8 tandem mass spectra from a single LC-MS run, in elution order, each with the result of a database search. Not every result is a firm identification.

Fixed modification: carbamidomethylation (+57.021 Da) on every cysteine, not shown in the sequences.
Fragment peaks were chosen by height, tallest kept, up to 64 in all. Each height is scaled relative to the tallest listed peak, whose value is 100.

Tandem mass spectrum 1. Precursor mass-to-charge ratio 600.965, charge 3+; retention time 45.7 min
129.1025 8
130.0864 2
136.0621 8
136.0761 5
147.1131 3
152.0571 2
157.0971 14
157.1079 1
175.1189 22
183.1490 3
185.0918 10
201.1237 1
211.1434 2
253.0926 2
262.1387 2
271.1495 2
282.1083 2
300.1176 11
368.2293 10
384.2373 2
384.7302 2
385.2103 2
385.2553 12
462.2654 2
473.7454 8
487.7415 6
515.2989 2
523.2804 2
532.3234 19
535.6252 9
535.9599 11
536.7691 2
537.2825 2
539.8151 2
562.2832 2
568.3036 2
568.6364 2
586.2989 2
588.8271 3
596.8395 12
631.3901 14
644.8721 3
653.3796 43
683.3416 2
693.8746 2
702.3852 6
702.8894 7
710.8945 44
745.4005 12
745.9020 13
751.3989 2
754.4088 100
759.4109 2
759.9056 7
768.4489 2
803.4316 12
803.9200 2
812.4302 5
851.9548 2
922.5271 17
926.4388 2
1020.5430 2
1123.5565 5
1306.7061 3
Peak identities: no ion series assigned
Peptide call: unidentified

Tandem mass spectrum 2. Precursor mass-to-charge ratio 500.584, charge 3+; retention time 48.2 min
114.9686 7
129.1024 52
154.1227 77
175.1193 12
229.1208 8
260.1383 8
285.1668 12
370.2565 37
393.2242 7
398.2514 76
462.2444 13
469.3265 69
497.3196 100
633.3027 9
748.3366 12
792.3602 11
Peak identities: y1 +R (175.1193), y3 +AF (393.2242), b3 +RGA (285.1668), b4 +I (398.2514), b5 +V (497.3196), y4-H3PO4 (462.2444), y7-H3PO4 (792.3602), a4 (370.2565), a5 (469.3265)
Peptide call: RGAIVIDNTS[+79.9663]AFR, strong, 90%; or RGAIVIDNT[+79.9663]SAFR, very weak, 5%
Same sequence; the site is what is uncertain.
Mods: phosphorylation on S10
Calculated monoisotopic mass: 1498.7293 Da

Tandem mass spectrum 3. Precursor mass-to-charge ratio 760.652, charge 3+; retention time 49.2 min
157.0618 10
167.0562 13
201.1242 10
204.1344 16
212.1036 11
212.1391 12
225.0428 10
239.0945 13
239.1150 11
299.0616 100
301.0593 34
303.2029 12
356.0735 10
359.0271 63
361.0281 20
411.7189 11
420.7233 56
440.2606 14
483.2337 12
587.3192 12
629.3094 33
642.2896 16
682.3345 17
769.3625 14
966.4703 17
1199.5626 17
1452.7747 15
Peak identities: y2 +GK (204.1344), y3 +V (303.2029), y4 +H (440.2606), y5 +F (587.3192), b2 +HT (239.1150), b6 (629.3094), b7-H2O (682.3345), b8-H3PO4 (769.3625)
Peptide call: HTFSGVAS[+79.9663]VES[+79.9663]SSGEAFHVGK, very weak, 15%; or HTFSGVAS[+79.9663]VESSS[+79.9663]GEAFHVGK, very weak, 15%; or HTFSGVAS[+79.9663]VESS[+79.9663]SGEAFHVGK, very weak, 15%; or HTFSGVASVES[+79.9663]SS[+79.9663]GEAFHVGK, very weak, 10%; or anything else, weak, 45%
Same sequence; the site is what is uncertain.

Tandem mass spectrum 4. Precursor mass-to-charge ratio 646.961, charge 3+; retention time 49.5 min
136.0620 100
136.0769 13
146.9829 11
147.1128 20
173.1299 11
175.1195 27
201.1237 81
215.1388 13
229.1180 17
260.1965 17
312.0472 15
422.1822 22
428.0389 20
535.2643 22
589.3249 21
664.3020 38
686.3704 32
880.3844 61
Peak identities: y1 +R (175.1195), y3 +CS (422.1822), y4 +I (535.2643), y5 +E (664.3020), y7 +TD (880.3844), b2 +DI (229.1180), a2 (201.1237)
Peptide call: DIGGQSTTAEVTDEICSR, strong, 90%
Mods: only the fixed ones
Calculated monoisotopic mass: 1937.8636 Da
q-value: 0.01

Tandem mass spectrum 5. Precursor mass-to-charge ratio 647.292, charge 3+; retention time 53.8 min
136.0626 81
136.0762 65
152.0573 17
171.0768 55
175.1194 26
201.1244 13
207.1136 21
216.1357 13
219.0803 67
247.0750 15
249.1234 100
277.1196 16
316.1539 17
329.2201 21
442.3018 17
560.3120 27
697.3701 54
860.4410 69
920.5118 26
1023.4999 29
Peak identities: y1 +R (175.1194), y5 (560.3120), y6 +H (697.3701), y7 +Y (860.4410), y8 +Y (1023.4999), b2 +DM (247.0750), a2 (219.0803), SI internal (201.1244), immonium Y (136.0762)
Peptide call: DMEAGVENAYYHSIANR, strong, 90%
Mods: none
Calculated monoisotopic mass: 1938.8530 Da
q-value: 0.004

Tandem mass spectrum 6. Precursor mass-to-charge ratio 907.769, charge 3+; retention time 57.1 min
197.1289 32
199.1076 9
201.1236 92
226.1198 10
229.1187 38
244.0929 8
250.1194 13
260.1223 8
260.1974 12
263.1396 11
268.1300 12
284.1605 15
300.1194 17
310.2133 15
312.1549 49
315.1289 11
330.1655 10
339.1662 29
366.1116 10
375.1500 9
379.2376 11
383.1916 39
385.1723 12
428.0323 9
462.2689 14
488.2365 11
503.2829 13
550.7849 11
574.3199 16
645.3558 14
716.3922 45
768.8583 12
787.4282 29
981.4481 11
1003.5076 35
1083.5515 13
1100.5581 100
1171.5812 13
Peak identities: y2 +IK (260.1974), y4 +NE (503.2829), y5 +A (574.3199), y6 +A (645.3558), y7 +A (716.3922), y8 +A (787.4282), y10 +SE (1003.5076), y11 +P (1100.5581), y11²⁺ (550.7849), y12 +A (1171.5812), b2 +DI (229.1187), b3 +T (330.1655), b5 +AS (488.2365), b3-H2O (312.1549), b4-H2O (383.1916), a2 (201.1236), PV internal (197.1289), PT internal (199.1076), NE internal (244.0929), TAS internal (260.1223), SPV internal (284.1605), PVL internal (310.2133), ANE internal (315.1289), APSE internal (385.1723)
Peptide call: DITASPVLS[+79.9663]ETAPTSAPSEAAAANEIK, very weak, 25%; or DITASPVLSET[+79.9663]APTSAPSEAAAANEIK, very weak, 20%; or DITASPVLSETAPTS[+79.9663]APSEAAAANEIK, very weak, 20%; or DITASPVLSETAPT[+79.9663]SAPSEAAAANEIK, very weak, 20%; or anything else, very weak, 15%
Same sequence; the site is what is uncertain.

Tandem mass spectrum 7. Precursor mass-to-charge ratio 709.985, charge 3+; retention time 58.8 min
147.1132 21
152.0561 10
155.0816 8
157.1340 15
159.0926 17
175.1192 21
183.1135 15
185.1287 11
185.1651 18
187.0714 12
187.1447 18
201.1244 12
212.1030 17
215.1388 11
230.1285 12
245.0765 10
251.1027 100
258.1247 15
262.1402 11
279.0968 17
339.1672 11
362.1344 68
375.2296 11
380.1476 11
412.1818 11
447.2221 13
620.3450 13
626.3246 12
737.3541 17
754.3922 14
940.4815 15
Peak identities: y1 +K (147.1132), y2 +D (262.1402), y3 +I (375.2296), y5 +NH (626.3246), y6 +Q (754.3922), y8 +SV (940.4815), b2 +DY (279.0968), b3 +T (380.1476), y6-NH3 (737.3541), b3-H2O (362.1344), a2 (251.1027), TI-CO internal (187.1447), TI internal (215.1388), WA-CO internal (230.1285), WA internal (258.1247), immonium W (159.0926)
Peptide call: DYTIWAVS[+79.9663]GDSVQNHIDK, moderate, 80%; or DYTIWAVSGDS[+79.9663]VQNHIDK, very weak, 5%; or anything else, very weak, 15%
Same sequence; the site is what is uncertain.

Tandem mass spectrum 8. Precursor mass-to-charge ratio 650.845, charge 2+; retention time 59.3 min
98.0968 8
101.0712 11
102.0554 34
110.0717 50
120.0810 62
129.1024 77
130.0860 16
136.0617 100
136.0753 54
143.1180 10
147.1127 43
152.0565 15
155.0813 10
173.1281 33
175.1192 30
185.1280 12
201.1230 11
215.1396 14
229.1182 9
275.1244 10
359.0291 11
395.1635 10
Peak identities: no ion series assigned
Peptide call: no reliable match

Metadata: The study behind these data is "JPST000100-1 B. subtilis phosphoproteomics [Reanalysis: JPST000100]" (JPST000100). Species of origin: Bacillus subtilis. Sample details: extract: phosphopeptide enrichment. Digestion of the proteins employed trypsin. The spectra were recorded on TripleTOF 5600.